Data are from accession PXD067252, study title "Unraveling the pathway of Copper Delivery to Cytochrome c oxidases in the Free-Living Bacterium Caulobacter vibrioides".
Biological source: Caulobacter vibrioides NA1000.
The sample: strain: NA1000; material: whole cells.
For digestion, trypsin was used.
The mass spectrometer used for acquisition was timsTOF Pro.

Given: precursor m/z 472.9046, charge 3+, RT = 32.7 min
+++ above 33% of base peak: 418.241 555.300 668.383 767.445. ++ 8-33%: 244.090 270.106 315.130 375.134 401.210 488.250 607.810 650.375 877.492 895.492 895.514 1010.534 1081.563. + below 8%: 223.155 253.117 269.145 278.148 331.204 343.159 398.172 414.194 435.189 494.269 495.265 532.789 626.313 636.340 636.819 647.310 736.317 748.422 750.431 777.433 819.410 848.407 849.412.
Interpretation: FGMADQVLHSGVR
Estimated probability: 0.99
Calculated mass: 1415.6980 Da
Precursor mass error: -4.2 ppm
Backbone bonds with an ion: 8 of 12
Protein: Cell division protein FtsZ (ftsZ, B8H080)
Position in protein: 186-198
Neutral mass: 1415.692 Da
Termini: one end was not made by the enzyme
Order taken from the database: F1-M3, G11-R13
Interpreted peaks: 331.204 y3 | 418.241 y4 | 555.300 y5 | 278.148 y5²⁺ | 668.383 y6 | 767.445 y7 | 895.514 y8 | 1010.534 y9 | 1081.563 y10 | 401.210 y4-NH3 | 269.145 y5-H2O²⁺ | 650.375 y6-H2O | 750.431 y7-NH3 | 877.492 y8-H2O | 626.313 y12-H2O²⁺ | 244.090 internal DQ | 315.130 internal ADQ | 343.159 internal DQV | 375.134 internal GMAD | 414.194 internal ADQV